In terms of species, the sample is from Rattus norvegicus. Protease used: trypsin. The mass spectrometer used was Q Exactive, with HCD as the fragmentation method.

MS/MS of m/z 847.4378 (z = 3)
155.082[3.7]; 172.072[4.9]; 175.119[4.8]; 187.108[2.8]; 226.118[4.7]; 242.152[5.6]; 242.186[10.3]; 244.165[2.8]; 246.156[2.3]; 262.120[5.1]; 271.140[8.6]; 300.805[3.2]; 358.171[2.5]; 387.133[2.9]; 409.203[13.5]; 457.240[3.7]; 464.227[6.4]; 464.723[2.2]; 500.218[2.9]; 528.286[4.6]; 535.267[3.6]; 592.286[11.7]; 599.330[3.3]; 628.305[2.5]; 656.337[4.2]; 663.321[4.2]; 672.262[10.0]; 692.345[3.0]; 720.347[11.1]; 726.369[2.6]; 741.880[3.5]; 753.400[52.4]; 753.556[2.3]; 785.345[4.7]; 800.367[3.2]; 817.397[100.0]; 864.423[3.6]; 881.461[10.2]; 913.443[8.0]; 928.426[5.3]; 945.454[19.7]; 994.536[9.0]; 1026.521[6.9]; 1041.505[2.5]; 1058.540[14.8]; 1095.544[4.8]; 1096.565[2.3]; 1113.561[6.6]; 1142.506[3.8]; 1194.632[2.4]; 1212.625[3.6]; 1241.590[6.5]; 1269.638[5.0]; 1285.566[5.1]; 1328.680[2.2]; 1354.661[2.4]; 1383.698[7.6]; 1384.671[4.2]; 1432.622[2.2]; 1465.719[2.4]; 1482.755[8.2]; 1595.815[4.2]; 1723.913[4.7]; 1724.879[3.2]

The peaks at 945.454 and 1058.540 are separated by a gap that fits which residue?
The residue matching the gap of 113.086 is leucine or isoleucine (L/I), residue mass 113.084.

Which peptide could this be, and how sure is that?
LKPEC[+57.0215]LGDISVGNVLQPGAGAAM[+15.9949]AR
Estimated probability: 0.99
Lower-ranked matches: none in contention

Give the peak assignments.
175.12: y1, 246.16: y2, 464.23: y4, 535.27: y5, 592.29: y6, 663.32: y7, 720.35: y8, 817.40: y9, 409.20: y9++, 945.45: y10, 1058.54: y11, 1328.68: y14, 242.19: b2, 628.31: b5, 913.44: b8, 1026.52: b9, 1113.56: b10, 1212.63: b11, 1269.64: b12, 1383.70: b13, 692.35: b13++, 1482.76: b14, 741.88: b14++, 1723.91: b16, 528.29: y6-CH4SO, 753.40: y9-CH4SO, 800.37: y9-NH3, 881.46: y10-CH4SO, 928.43: y10-NH3, 464.72: y10-NH3++, 994.54: y11-CH4SO, 1041.51: y11-NH3, 1724.88: y18-H2O, 1095.54: b10-H2O, 1194.63: b11-H2O, 1465.72: b14-NH3, 155.08: internal-PG, 172.07: internal-GN, 187.11: internal-SV, 226.12: internal-QP, 271.14: internal-VGN, 358.17: internal-SVGN, 387.13: internal-PEC[+57.0215], 500.22: internal-PEC[+57.0215]L, 672.26: internal-PEC[+57.0215]LGD

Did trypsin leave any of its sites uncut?
Count: 0.

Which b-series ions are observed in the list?
b2, b5, b8, b9, b10, b11, b12, b13, b14 and b16.

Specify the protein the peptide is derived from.
3-ketoacyl-CoA thiolase B, peroxisomal (Acaa1b, P07871), residues 78 to 102 (not unique: other genes encoding it, 1).